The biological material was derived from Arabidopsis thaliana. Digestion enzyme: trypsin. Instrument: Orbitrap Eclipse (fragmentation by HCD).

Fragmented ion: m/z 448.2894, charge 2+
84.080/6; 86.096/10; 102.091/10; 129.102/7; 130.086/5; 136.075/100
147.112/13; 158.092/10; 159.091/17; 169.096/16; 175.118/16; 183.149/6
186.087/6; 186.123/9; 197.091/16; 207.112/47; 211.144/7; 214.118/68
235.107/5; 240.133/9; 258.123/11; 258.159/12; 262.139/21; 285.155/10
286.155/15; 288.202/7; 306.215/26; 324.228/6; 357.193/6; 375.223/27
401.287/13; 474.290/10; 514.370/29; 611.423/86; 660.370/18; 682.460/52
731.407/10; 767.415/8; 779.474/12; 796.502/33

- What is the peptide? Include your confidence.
  1. VNAPLLLR	99%

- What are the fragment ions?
  * 86.096 = immonium L/I
* 158.092 = y1-NH3
* 169.096 = AP internal
* 175.118 = y1
* 183.149 = PL-CO internal
* 186.087 = NA internal
* 186.123 = a2
* 197.091 = b2-NH3
* 211.144 = PL internal
* 214.118 = b2
* 285.155 = b3
* 288.202 = y2
* 306.215 = y5 2+
* 324.228 = PLL internal
* 401.287 = y3
* 514.370 = y4
* 611.423 = y5
* 682.460 = y6
* 779.474 = y7-NH3
* 796.502 = y7

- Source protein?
  S-formylglutathione hydrolase (SFGH, Q8LAS8), residues 248 to 255; it is shared, with other genes numbering 1.

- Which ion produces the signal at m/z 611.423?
  What appears at m/z 611.423 is y5, namely the last 5 residues (PLLLR), charge 1+.

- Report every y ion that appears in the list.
  y1, y2, y3, y4, y5, y6 and y7.

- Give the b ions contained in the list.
  b2 and b3.